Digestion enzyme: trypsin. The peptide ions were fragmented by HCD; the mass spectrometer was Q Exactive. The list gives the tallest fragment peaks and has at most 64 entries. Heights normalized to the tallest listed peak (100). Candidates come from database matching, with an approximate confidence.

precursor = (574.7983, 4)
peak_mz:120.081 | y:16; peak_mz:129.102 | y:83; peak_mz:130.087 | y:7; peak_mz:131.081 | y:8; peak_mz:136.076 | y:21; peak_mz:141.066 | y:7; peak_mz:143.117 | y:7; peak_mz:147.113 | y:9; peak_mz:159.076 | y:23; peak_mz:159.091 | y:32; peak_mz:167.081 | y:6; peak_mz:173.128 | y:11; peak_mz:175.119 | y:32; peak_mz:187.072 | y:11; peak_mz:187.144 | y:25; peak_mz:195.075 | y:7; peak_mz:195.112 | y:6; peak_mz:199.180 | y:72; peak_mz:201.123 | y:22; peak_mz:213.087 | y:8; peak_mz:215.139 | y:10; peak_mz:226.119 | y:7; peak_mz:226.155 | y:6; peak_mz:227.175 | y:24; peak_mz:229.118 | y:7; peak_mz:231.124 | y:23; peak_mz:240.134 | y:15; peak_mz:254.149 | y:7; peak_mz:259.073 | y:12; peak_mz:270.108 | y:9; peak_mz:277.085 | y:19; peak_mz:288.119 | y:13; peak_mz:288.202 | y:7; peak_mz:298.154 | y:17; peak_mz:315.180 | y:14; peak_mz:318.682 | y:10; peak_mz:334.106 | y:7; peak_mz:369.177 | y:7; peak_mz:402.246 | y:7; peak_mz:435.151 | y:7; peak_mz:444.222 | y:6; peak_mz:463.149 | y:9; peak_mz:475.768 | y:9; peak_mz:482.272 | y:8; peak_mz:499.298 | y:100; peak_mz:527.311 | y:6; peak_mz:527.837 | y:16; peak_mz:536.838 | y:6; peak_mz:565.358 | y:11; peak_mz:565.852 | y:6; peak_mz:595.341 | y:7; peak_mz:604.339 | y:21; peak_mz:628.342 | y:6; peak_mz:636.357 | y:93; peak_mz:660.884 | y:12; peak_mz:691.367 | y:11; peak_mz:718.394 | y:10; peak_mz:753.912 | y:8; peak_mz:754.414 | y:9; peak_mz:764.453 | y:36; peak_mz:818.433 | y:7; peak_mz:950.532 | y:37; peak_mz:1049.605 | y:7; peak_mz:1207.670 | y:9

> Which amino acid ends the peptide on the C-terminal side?
It is arginine (R).

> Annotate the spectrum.
internal TG-CO (131.081), internal TG-H2O (141.066), internal TG (159.076), Imm-W (159.091), internal TV-CO (173.128), y1+ (175.119), internal GE (187.072), internal LT-CO (187.144), a2+ (199.180), internal TV (201.123), internal LT (215.139), b2+ (227.175), internal DI (229.118), internal EM[+15.9949]-H2O (259.073), internal TGE-H2O (270.108), internal EM[+15.9949] (277.085), internal TGE (288.119), y2+ (288.202), internal WK (315.180), y5++ (318.682), internal GEM[+15.9949] (334.106), y3+ (402.246), internal TGEM[+15.9949] (435.151), internal GTVW (444.222), internal GEM[+15.9949]E (463.149), y7++ (475.768), y4-NH3+ (482.272), y4+ (499.298), y10++ (604.339), y5+ (636.357), y11++ (660.884), y12++ (718.394), y13++ (753.912), y13++ M+1 (754.414), y6+ (764.453), y14++ (818.433), y7+ (950.532), y8+ (1049.605), y10+ (1207.670)

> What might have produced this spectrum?
LLTGEM[+15.9949]EADIGTVWKHPNLR
Conf.: 99%
Alternatives: n/a

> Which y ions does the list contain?
y1, y2, y3, y4, y5, y6, y7, y8, y10, y11, y12, y13 and y14.